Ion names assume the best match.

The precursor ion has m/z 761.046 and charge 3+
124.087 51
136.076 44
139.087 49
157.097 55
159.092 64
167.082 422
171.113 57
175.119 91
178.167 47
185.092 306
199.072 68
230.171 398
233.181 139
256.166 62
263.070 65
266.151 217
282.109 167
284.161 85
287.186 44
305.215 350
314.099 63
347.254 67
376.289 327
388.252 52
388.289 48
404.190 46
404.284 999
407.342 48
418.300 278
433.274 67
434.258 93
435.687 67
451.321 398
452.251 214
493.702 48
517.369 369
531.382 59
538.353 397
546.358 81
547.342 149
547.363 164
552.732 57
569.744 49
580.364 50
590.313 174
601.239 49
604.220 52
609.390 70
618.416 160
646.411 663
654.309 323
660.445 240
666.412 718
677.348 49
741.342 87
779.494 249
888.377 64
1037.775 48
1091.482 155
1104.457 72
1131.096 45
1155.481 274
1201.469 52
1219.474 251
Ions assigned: y1 = 451.321 | y2 = 538.353 | y3 = 609.390 | y4 = 666.412 | y5 = 779.494 | b1 = 452.251 | b3 = 654.309 | b4 = 741.342 | b5 = 888.377 | b7 = 1104.457 | b8 = 1219.474 | b3-CH4SO = 590.313 | b4-CH4SO = 677.348 | b8-CH4SO = 1155.481 | b8-H2O = 1201.469 | int. PSV-H2O = 266.151 | int. PSV = 284.161 | whole tag = 305.215
Ranked matches:
1. (tmtpro)-M(ox)SDSM(ox)DTDPSVLGASK(tmtpro) (99%)
PTMs: a TMTpro tag on the N-terminus, oxidation on M1, oxidation on M5 and a TMTpro tag on K16 | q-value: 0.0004 | Protein: Ras-related protein Rab-3B (Rab3b, Q63941) | Residues: 187-202 | Order taken from the database: S2-D3, D6-T7, P9-V11

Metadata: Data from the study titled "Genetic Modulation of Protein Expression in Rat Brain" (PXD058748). Derived from Rattus norvegicus. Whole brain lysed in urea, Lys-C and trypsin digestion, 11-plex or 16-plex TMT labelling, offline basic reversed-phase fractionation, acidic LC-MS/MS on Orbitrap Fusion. Conditions of this sample: material: whole brain. Enzymatic digestion was performed using trypsin. Fragmentation was carried out by HCD, with Orbitrap Fusion as the instrument.